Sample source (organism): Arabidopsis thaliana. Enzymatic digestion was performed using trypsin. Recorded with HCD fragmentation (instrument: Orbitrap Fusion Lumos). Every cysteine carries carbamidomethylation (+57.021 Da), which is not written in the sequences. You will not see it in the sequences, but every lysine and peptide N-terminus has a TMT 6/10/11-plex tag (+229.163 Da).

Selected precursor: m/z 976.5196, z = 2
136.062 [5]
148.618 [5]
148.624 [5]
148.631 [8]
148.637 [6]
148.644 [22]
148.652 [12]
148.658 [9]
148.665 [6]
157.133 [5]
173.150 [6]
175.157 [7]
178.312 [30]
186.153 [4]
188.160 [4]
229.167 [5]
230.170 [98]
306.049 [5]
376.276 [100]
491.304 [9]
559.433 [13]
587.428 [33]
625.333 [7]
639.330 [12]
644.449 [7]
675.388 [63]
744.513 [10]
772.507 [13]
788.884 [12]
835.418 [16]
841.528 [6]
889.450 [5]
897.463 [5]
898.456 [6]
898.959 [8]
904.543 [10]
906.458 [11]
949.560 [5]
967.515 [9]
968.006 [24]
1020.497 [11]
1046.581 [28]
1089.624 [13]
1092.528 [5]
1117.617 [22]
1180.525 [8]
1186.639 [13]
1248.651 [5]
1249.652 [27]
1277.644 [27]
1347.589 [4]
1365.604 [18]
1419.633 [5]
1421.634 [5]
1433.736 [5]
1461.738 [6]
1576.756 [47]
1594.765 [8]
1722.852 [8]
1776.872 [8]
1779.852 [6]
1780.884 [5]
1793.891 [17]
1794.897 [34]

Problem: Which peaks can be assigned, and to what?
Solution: 230.170 -> whole tag; 376.276 -> y1+; 491.304 -> y2+; 559.433 -> a1+; 587.428 -> b1+; 639.330 -> b7++; 644.449 -> b2+; 675.388 -> y4+; 744.513 -> a3+; 772.507 -> b3+; 788.884 -> b10++; 835.418 -> y5+; 906.458 -> y6+; 967.515 -> precursor-H2O++; 968.006 -> precursor-NH3++; 1020.497 -> y7+; 1046.581 -> b5+; 1089.624 -> a6+; 1117.617 -> b6+; 1180.525 -> y8+; 1249.652 -> a7+; 1277.644 -> b7+; 1347.589 -> y10-H2O+; 1365.604 -> y10+; 1433.736 -> a9+; 1461.738 -> b9+; 1576.756 -> b10+

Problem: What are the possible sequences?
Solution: KGQCNACPSDK - 99%

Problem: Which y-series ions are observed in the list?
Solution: y1, y2, y4, y5, y6, y7, y8 and y10.

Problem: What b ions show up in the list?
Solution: b1, b2, b3, b5, b6, b7, b9 and b10.

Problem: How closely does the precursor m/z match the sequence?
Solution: m/z calculated: 976.5185. Resulting error: +1.1 ppm.

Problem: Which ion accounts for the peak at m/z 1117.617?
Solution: mz=1117.617; ion=b6+; description=the first 6 residues (KGQCNA), charge 1+